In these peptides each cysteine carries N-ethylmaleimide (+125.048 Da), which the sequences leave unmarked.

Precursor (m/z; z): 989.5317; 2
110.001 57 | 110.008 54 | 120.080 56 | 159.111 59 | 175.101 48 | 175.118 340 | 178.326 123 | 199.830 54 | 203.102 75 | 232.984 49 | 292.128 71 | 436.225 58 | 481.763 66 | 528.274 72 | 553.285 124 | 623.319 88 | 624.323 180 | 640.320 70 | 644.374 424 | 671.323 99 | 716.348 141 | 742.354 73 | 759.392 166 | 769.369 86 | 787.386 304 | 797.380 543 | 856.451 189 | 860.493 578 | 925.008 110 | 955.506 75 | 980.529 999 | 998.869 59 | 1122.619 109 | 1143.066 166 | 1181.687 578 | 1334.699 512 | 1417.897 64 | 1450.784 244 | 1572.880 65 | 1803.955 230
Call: EEIRPGDIIVPDQIIDR
Match probability: 99%
PTMs: none
Molecular formula: C86H144N24O29
Precursor mass error: -2.2 ppm
Intensity explained: 69%
Residues the ladder does not order: I3-R4, P5-D7, Q13-D16
Ions assigned:
- y1, 175.118
- b4, 528.274
- y5, 644.374
- y6, 759.392
- b7, 797.380
- y7, 856.451
- y15 2+, 860.493
- y16 2+, 925.008
- y8, 955.506
- p-H2O 2+, 980.529
- b10, 1122.619
- y10, 1181.687
- b12, 1334.699
- y13, 1450.784
- b16, 1803.955

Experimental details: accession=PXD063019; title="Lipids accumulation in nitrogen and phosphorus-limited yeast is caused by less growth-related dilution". The study's record names Yarrowia lipolytica and Rhodotorula toruloides. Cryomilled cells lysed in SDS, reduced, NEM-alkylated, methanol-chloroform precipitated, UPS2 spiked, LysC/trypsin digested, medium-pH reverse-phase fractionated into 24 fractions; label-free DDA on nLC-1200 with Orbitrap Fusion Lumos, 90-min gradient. The sample: strain: IFO0880; material: cells; method: label-free data-dependent acquisition, Orbitrap Fusion Lumos. Digestion protease: trypsin. Fragmentation = HCD.